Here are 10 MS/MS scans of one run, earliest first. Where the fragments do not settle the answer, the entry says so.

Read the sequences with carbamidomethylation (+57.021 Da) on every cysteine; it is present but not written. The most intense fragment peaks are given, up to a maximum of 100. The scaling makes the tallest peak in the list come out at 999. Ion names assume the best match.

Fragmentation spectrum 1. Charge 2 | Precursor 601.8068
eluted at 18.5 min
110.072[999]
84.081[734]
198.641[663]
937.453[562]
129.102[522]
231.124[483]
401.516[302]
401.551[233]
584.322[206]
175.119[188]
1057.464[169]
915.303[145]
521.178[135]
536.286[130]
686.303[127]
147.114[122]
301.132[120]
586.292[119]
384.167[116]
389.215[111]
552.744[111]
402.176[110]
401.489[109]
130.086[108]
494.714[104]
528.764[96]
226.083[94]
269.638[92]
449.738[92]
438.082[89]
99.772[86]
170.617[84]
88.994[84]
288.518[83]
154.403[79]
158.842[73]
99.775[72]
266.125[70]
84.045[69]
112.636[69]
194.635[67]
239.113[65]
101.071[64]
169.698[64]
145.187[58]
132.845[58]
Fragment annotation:
imm Q-NH3 84.045
imm K-NH3 84.081
imm Q 101.071
imm H 110.072
y1-H2O 129.102
y1-NH3 130.086
y1 147.114
y3 389.215
b8^2 528.764
y4 536.286
y7 937.453
Likeliest peptide: KHTYHFNQK - 0.60
Observed mass: 1201.599 Da

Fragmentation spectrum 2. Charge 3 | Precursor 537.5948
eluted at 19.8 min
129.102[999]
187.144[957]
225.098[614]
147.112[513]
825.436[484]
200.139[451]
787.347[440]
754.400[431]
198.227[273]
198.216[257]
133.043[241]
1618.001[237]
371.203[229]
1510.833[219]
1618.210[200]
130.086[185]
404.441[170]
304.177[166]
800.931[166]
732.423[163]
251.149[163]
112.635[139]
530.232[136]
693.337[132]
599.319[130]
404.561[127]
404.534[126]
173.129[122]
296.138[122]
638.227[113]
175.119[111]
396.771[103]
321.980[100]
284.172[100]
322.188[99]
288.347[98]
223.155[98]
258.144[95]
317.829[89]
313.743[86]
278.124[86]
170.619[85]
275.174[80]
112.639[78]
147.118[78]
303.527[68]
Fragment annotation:
y1-H2O 129.102
y1-NH3 130.086
imm C(cam) 133.043
y1 147.112
b2 225.098
int VAS 258.144
b3-H2O 278.124
y2 284.172
b3 296.138
y3 371.203
b8-H2O 693.337
y6 787.347
Likeliest peptide: SHATVASGLCQQSHK - 0.90
Observed mass: 1609.763 Da
Order not fixed by the main ion series: S1-H2, T4-L9, C10-Q12

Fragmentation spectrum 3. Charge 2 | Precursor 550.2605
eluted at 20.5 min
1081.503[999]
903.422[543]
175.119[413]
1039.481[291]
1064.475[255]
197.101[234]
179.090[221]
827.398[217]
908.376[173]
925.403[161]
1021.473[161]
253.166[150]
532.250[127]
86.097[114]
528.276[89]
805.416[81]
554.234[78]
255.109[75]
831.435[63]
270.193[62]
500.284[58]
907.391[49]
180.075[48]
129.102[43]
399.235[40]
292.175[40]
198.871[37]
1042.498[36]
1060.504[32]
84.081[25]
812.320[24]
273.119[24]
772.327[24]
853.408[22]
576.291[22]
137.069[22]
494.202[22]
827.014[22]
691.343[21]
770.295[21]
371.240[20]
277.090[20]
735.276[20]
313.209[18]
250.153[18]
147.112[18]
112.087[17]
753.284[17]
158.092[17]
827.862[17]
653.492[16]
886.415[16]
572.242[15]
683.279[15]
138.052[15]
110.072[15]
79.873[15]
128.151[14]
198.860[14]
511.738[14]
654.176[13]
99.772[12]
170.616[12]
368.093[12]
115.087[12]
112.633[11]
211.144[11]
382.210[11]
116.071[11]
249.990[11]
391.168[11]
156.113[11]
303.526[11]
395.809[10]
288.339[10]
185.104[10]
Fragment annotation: nothing assigned
Likeliest peptide: none found
Observed mass: 1098.506 Da

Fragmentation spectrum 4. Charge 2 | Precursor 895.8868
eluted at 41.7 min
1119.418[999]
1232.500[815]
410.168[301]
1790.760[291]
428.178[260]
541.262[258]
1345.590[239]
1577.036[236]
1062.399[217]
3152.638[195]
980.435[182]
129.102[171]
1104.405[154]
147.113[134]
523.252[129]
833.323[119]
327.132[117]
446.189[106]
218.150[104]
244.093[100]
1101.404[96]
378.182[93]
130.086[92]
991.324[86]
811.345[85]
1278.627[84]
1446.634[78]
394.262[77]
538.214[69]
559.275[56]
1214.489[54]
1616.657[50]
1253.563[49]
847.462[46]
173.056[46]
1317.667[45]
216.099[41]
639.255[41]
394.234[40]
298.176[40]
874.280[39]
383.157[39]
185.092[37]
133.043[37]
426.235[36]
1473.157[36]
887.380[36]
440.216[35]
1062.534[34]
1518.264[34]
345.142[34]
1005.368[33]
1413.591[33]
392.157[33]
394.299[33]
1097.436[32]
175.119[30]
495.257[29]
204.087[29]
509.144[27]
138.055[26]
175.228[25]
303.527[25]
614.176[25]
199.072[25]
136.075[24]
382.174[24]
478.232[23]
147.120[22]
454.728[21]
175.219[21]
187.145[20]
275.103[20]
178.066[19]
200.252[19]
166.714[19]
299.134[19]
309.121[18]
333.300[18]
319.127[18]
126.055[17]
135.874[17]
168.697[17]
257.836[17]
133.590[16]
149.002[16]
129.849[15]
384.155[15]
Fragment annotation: nothing assigned
Likeliest peptide: none found
Observed mass: 1789.759 Da

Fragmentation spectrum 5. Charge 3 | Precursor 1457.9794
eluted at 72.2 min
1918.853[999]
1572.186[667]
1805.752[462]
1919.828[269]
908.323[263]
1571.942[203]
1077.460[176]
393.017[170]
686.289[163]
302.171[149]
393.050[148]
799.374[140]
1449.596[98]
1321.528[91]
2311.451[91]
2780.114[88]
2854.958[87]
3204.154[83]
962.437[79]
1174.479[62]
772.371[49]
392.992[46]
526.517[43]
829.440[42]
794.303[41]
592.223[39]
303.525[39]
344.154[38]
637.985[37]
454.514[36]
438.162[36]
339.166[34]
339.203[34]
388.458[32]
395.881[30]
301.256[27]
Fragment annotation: nothing assigned
Likeliest peptide: no peptide assigned
Observed mass: 4370.916 Da

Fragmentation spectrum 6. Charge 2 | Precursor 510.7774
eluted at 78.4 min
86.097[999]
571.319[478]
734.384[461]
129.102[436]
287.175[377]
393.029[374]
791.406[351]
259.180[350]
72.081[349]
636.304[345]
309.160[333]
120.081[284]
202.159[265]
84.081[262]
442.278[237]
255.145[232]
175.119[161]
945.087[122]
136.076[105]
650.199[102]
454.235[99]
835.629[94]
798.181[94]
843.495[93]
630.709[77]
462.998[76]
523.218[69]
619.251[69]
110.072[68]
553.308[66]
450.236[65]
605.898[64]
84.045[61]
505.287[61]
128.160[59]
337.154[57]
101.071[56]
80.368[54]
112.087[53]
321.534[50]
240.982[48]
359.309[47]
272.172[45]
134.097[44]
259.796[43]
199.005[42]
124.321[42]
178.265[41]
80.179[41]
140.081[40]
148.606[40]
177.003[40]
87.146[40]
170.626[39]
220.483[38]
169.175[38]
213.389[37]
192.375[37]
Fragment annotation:
imm L/I 86.097
imm R-NH3 112.087
imm Y 136.076
y1 175.119
y2-NH3 255.145
y2 272.172
b5 523.218
b6 636.304
Likeliest peptide: GTSYNILPR - 0.35
Observed mass: 1019.540 Da

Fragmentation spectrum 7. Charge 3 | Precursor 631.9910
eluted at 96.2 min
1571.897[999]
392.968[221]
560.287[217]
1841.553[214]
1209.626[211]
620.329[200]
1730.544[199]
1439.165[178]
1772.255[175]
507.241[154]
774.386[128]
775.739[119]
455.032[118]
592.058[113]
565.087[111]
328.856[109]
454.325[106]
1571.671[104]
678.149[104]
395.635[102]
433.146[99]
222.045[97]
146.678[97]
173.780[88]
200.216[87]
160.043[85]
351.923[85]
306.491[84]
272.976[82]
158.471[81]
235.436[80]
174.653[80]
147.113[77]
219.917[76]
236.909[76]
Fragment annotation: nothing assigned
Likeliest peptide: no peptide assigned
Observed mass: 1892.951 Da

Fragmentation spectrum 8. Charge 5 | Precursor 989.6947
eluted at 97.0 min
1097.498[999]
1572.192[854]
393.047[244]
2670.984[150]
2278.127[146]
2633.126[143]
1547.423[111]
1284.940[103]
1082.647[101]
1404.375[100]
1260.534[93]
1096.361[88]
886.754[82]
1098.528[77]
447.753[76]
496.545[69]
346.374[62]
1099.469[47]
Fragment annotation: nothing assigned
Likeliest peptide: no confident match
Observed mass: 4943.437 Da

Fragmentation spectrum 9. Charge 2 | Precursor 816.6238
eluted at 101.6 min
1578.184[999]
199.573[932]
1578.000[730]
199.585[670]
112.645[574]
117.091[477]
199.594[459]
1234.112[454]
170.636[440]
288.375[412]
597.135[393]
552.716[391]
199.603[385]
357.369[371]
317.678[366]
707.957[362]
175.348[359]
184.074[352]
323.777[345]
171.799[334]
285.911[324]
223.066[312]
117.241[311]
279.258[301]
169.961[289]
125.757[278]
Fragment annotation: nothing assigned
Likeliest peptide: not identified
Observed mass: 1631.233 Da

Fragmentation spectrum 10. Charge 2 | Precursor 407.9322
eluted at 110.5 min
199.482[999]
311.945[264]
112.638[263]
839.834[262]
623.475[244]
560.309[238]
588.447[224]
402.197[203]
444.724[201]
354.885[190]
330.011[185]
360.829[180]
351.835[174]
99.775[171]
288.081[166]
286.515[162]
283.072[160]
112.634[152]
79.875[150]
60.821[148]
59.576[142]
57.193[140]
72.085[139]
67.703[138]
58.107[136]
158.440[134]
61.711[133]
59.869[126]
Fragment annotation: nothing assigned
Likeliest peptide: unassigned
Observed mass: 813.850 Da

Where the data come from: Species sampled: Schistosoma mansoni. Experimental condition: material: esophageal fragment; time: adult, 45 days after mouse infection. The protease used was trypsin.